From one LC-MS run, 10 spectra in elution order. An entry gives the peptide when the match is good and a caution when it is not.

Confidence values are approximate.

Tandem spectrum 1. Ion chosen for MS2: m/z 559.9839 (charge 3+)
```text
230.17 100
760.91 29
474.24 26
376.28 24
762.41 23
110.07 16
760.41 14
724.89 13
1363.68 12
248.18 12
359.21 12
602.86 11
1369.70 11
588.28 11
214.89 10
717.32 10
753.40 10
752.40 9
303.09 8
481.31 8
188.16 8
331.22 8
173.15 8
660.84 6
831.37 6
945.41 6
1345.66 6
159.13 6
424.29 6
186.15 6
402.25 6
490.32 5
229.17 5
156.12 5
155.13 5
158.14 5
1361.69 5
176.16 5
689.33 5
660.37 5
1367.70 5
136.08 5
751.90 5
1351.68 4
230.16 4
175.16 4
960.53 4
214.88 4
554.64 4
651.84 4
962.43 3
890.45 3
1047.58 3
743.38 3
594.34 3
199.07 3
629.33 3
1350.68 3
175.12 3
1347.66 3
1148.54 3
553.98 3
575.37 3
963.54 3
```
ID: (tmt)-EDNENNK(tmt)K(tmt)
Match confidence: 0.95
Also possible: -
Calculated monoisotopic mass: 1676.9302 Da
Backbone bonds with an ion: 7 of 7
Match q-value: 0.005
Neutral mass: 1676.930 Da
Marked peaks:
m/z 230.17: cleaved tag
m/z 474.24: b2
m/z 376.28: y1
m/z 359.21: b1
m/z 602.86: y6++
m/z 588.28: b3
m/z 717.32: b4
m/z 481.31: y4++
m/z 331.22: a1
m/z 831.37: b5
m/z 945.41: b6
m/z 424.29: y3++
m/z 689.33: a4
m/z 660.37: y7++
m/z 651.84: b7++
m/z 594.34: y6-NH3++
m/z 553.98: parent-H2O+++

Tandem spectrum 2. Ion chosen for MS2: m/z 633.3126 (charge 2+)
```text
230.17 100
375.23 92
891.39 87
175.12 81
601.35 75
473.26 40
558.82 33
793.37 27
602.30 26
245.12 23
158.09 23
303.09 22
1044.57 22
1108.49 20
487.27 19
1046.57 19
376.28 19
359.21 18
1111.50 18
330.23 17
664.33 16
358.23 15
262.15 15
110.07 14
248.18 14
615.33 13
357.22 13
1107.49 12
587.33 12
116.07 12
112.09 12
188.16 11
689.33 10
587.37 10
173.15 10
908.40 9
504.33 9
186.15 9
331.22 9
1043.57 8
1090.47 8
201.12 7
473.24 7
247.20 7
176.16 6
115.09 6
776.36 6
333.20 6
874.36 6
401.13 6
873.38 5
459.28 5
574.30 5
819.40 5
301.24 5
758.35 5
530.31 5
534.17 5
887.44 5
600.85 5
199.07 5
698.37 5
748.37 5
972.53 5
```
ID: (tmt)-QDESSDISR
Match confidence: 0.99
Also possible: -
Calculated monoisotopic mass: 1264.6098 Da
Backbone bonds with an ion: 8 of 8
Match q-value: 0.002
Neutral mass: 1264.611 Da
Marked peaks:
m/z 230.17: cleaved tag
m/z 375.23: y3
m/z 891.39: b6
m/z 175.12: y1
m/z 473.26: b2
m/z 793.37: y7
m/z 602.30: b3
m/z 245.12: y2-NH3
m/z 158.09: y1-NH3
m/z 330.23: a1
m/z 664.33: y6
m/z 358.23: b1
m/z 262.15: y2
m/z 357.22: y3-H2O
m/z 112.09: R-NH3 immonium
m/z 689.33: b4
m/z 908.40: y8
m/z 201.12: internal IS
m/z 473.24: y4-NH3
m/z 776.36: b5
m/z 874.36: b6-NH3
m/z 873.38: b6-H2O
m/z 574.30: a3
m/z 758.35: b5-H2O
m/z 748.37: a5

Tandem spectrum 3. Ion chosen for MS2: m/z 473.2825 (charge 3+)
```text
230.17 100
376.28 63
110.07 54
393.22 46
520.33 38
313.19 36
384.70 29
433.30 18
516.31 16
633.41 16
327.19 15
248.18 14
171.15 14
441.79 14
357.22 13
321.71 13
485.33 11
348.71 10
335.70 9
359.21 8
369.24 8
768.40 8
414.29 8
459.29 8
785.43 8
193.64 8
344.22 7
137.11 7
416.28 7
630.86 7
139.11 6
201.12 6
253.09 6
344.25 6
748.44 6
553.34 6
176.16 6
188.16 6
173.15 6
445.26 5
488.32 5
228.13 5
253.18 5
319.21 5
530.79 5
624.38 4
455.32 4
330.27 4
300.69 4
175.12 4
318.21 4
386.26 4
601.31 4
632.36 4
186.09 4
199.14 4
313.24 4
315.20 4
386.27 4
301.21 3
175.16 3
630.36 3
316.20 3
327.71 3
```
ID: (tmt)-RFHDISGK(tmt)
Match confidence: 0.90
Also possible: -
Calculated monoisotopic mass: 1416.8243 Da
Backbone bonds with an ion: 6 of 7
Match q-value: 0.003
Neutral mass: 1416.826 Da
Marked peaks:
m/z 230.17: cleaved tag
m/z 376.28: y1
m/z 110.07: H immonium
m/z 393.22: b4++
m/z 520.33: y3
m/z 384.70: b4-NH3++
m/z 433.30: y2
m/z 516.31: b2-NH3
m/z 633.41: y4
m/z 327.19: b3-NH3++
m/z 335.70: b3++
m/z 768.40: b4-NH3
m/z 785.43: b4
m/z 193.64: b1++
m/z 201.12: internal IS
m/z 253.09: internal HD
m/z 748.44: y5
m/z 386.27: b1

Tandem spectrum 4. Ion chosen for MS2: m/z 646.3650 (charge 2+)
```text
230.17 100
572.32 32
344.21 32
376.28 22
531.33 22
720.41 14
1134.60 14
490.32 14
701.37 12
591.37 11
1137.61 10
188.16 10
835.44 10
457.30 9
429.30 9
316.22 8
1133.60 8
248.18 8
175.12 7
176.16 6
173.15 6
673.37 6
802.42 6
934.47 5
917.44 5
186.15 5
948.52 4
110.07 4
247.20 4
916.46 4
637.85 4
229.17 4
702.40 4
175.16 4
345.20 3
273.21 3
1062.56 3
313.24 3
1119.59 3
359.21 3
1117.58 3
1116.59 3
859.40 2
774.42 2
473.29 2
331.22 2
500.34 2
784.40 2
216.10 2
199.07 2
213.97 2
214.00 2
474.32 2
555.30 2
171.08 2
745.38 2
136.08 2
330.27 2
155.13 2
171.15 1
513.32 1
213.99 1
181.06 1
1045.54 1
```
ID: (tmt)-NLDETNK(tmt)
Match confidence: 0.95
Also possible: -
Calculated monoisotopic mass: 1290.7185 Da
Backbone bonds with an ion: 6 of 6
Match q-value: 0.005
Neutral mass: 1290.715 Da
Marked peaks:
m/z 230.17: cleaved tag
m/z 572.32: b3
m/z 344.21: b1
m/z 376.28: y1
m/z 720.41: y4
m/z 490.32: y2
m/z 701.37: b4
m/z 591.37: y3
m/z 835.44: y5
m/z 457.30: b2
m/z 429.30: a2
m/z 316.22: a1
m/z 673.37: a4
m/z 802.42: b5
m/z 948.52: y6
m/z 916.46: b6
m/z 637.85: parent-NH3++
m/z 702.40: y4-H2O
m/z 774.42: a5
m/z 473.29: y2-NH3
m/z 784.40: b5-H2O
m/z 216.10: internal TN
m/z 555.30: b3-NH3

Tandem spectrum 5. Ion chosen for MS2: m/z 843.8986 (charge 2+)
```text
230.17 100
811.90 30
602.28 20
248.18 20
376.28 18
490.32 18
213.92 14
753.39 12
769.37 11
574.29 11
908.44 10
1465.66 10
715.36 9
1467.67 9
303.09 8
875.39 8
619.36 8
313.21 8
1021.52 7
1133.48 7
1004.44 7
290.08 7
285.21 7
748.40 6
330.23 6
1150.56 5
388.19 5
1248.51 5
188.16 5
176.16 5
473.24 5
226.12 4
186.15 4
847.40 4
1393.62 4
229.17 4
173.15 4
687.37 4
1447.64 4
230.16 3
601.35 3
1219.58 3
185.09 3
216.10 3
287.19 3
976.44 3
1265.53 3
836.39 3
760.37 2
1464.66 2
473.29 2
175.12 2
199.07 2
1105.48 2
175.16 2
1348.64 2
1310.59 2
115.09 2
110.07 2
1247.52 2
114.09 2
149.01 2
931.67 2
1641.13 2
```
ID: (tmt)-M(ox)C(cam)ELC(cam)EENK(tmt)
Match confidence: 0.99
Also possible: -
Calculated monoisotopic mass: 1685.7829 Da
Backbone bonds with an ion: 8 of 8
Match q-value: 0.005
Neutral mass: 1685.783 Da
Marked peaks:
m/z 230.17: cleaved tag
m/z 811.90: parent-CH4SO++
m/z 602.28: b3-CH4SO
m/z 376.28: y1
m/z 490.32: y2
m/z 908.44: y5
m/z 715.36: b4-CH4SO
m/z 875.39: b5-CH4SO
m/z 619.36: y3
m/z 1021.52: y6
m/z 1133.48: b7-CH4SO
m/z 1004.44: b6-CH4SO
m/z 748.40: y4
m/z 1150.56: y7
m/z 473.24: b2-CH4SO
m/z 601.35: y3-H2O
m/z 473.29: y2-NH3
m/z 1310.59: y8
m/z 1247.52: b8-CH4SO

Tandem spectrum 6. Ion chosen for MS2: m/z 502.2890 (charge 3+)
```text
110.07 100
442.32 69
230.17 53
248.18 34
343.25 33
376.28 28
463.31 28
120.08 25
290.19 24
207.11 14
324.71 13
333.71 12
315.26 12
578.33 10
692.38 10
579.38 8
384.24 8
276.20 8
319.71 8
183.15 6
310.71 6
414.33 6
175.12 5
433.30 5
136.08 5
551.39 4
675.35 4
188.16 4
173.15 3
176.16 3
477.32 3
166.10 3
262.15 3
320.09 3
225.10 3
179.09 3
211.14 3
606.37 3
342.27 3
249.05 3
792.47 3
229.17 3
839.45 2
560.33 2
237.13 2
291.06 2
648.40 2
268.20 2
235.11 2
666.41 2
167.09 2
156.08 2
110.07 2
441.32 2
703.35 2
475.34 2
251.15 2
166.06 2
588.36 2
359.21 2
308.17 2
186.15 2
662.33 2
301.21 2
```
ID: (tmt)-IVHSFNDSK(tmt)
Match confidence: 0.99
Also possible: -
Calculated monoisotopic mass: 1503.8451 Da
Backbone bonds with an ion: 8 of 8
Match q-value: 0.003
Neutral mass: 1503.845 Da
Marked peaks:
m/z 110.07: H immonium
m/z 442.32: b2
m/z 230.17: cleaved tag
m/z 343.25: b1
m/z 376.28: y1
m/z 463.31: y2
m/z 120.08: F immonium
m/z 290.19: b3++
m/z 207.11: internal SF-CO
m/z 324.71: b4-H2O++
m/z 333.71: b4++
m/z 315.26: a1
m/z 578.33: y3
m/z 692.38: y4
m/z 579.38: b3
m/z 414.33: a2
m/z 551.39: a3
m/z 675.35: y4-NH3
m/z 225.10: internal HS
m/z 839.45: y5
m/z 560.33: y3-H2O
m/z 237.13: internal VH
m/z 648.40: b4-H2O
m/z 235.11: internal SF
m/z 666.41: b4

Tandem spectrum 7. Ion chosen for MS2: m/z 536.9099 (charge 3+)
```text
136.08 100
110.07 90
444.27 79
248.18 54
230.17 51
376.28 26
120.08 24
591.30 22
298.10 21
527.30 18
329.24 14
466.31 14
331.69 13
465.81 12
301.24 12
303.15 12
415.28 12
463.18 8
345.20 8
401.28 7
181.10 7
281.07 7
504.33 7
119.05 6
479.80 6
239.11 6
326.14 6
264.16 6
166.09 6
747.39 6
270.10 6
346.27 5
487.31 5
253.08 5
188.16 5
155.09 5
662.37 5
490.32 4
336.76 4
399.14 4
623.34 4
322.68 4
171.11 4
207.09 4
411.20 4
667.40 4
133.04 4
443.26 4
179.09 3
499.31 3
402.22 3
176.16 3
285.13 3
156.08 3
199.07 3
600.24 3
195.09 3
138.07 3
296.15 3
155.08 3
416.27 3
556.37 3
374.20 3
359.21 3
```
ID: (tmt)-VDM(ox)YGPTHC(cam)HF
Match confidence: 0.80
Also possible: -
Neutral mass: 1607.708 Da
Marked peaks:
m/z 136.08: Y immonium
m/z 110.07: H immonium
m/z 444.27: b2
m/z 230.17: cleaved tag
m/z 120.08: F immonium
m/z 591.30: b3
m/z 298.10: internal HC(cam)
m/z 527.30: b3-CH4SO
m/z 329.24: b1
m/z 301.24: a1
m/z 303.15: y2
m/z 463.18: y3
m/z 239.11: internal TH
m/z 166.09: y1
m/z 747.39: b5-CH4SO
m/z 270.10: internal HC(cam)-CO
m/z 399.14: internal THC(cam)
m/z 133.04: C(cam) immonium
m/z 285.13: y2-H2O
m/z 600.24: y4
m/z 155.08: internal GP
m/z 416.27: a2

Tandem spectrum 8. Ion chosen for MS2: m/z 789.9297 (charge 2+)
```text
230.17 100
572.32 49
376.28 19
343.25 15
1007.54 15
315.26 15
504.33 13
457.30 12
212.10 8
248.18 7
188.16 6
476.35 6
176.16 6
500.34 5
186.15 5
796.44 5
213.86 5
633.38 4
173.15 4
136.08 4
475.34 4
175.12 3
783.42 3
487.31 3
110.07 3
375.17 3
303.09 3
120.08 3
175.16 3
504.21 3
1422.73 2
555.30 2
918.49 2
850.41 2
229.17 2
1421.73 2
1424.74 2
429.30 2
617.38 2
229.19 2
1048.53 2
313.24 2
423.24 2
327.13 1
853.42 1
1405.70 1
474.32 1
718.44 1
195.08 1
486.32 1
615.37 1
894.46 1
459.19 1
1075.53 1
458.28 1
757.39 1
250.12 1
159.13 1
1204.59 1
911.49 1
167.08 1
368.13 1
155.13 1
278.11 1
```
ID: (tmt)-INDPNYEQK(tmt)
Match confidence: 0.98
Also possible: -
Calculated monoisotopic mass: 1577.8455 Da
Backbone bonds with an ion: 7 of 8
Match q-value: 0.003
Neutral mass: 1577.845 Da
Marked peaks:
m/z 230.17: cleaved tag
m/z 572.32: b3
m/z 376.28: y1
m/z 343.25: b1
m/z 1007.54: y6
m/z 315.26: a1
m/z 504.33: y2
m/z 457.30: b2
m/z 212.10: internal PN
m/z 796.44: y4
m/z 633.38: y3
m/z 136.08: Y immonium
m/z 783.42: b5
m/z 487.31: y2-NH3
m/z 375.17: internal PNY
m/z 504.21: internal PNYE
m/z 555.30: b3-NH3
m/z 429.30: a2
m/z 327.13: internal NDP
m/z 486.32: y2-H2O
m/z 615.37: y3-H2O
m/z 1075.53: b7
m/z 250.12: internal NY-CO
m/z 278.11: internal NY

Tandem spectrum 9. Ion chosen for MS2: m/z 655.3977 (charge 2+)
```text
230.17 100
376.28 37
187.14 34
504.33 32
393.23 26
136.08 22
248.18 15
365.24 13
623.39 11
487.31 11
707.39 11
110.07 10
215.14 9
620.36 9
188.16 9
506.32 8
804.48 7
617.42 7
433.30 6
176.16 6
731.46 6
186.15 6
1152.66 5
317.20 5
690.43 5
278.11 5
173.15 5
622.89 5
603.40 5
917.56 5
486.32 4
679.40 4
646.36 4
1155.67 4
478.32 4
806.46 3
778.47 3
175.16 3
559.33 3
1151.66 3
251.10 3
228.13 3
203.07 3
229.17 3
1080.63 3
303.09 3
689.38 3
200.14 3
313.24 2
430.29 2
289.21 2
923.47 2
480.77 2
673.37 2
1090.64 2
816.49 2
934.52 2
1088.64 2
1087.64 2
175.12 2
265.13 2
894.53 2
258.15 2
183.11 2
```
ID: (tmt)-YINSVQK(tmt)
Match confidence: 0.90
Also possible: -
Calculated monoisotopic mass: 1308.7807 Da
Backbone bonds with an ion: 6 of 6
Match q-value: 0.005
Neutral mass: 1308.781 Da
Marked peaks:
m/z 230.17: cleaved tag
m/z 376.28: y1
m/z 504.33: y2
m/z 393.23: b1
m/z 136.08: Y immonium
m/z 365.24: a1
m/z 487.31: y2-NH3
m/z 707.39: b4
m/z 620.36: b3
m/z 506.32: b2
m/z 804.48: y5
m/z 690.43: y4
m/z 603.40: y3
m/z 917.56: y6
m/z 486.32: y2-H2O
m/z 679.40: a4
m/z 478.32: a2
m/z 806.46: b5
m/z 778.47: a5
m/z 689.38: b4-H2O
m/z 934.52: b6

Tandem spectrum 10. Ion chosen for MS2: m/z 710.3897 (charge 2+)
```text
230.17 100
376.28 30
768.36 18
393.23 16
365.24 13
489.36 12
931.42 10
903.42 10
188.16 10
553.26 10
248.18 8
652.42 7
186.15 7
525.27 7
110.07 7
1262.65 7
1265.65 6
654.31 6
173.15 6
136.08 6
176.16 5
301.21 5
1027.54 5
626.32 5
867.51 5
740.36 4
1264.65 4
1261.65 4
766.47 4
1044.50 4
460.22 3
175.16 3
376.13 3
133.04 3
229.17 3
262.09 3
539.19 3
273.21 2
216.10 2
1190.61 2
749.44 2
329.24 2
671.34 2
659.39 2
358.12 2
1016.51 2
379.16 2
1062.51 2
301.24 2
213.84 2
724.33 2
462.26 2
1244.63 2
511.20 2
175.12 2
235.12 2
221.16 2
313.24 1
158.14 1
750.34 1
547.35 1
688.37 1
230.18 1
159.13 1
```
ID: (tmt)-YC(cam)TNYLK(tmt)
Match confidence: 0.95
Also possible: -
Calculated monoisotopic mass: 1418.7634 Da
Backbone bonds with an ion: 6 of 6
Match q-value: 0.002
Neutral mass: 1418.765 Da
Marked peaks:
m/z 230.17: cleaved tag
m/z 376.28: y1
m/z 768.36: b4
m/z 393.23: b1
m/z 365.24: a1
m/z 489.36: y2
m/z 931.42: b5
m/z 903.42: a5
m/z 553.26: b2
m/z 652.42: y3
m/z 525.27: a2
m/z 654.31: b3
m/z 136.08: Y immonium
m/z 1027.54: y6
m/z 626.32: a3
m/z 867.51: y5
m/z 740.36: a4
m/z 766.47: y4
m/z 1044.50: b6
m/z 376.13: internal C(cam)TN
m/z 133.04: C(cam) immonium
m/z 539.19: internal C(cam)TNY
m/z 749.44: y4-NH3
m/z 358.12: internal C(cam)TN-H2O
m/z 1016.51: a6
m/z 379.16: internal TNY
m/z 750.34: b4-H2O

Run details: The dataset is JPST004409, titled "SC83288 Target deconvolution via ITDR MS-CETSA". Sample organism: Plasmodium falciparum. Live parasite cells treated with SC83288 dose series or DMSO, heat challenged, soluble proteins digested, TMT labelled (DMSO TMT131, highest dose TMT126), pooled, high-pH reversed-phase fractionated into 20 fractions, analysed on Q Exactive. Recorded for this sample: run type: fraction series; material: live cells; treatment: SC83288 dose series and vehicle (DMSO); thermal challenge temperature: 37 °C; TMT channels: 10-point SC83288 concentration range and DMSO; fraction: 8. Enzymatic digestion was performed using trypsin. MS2 spectra: HCD, acquired on Q Exactive.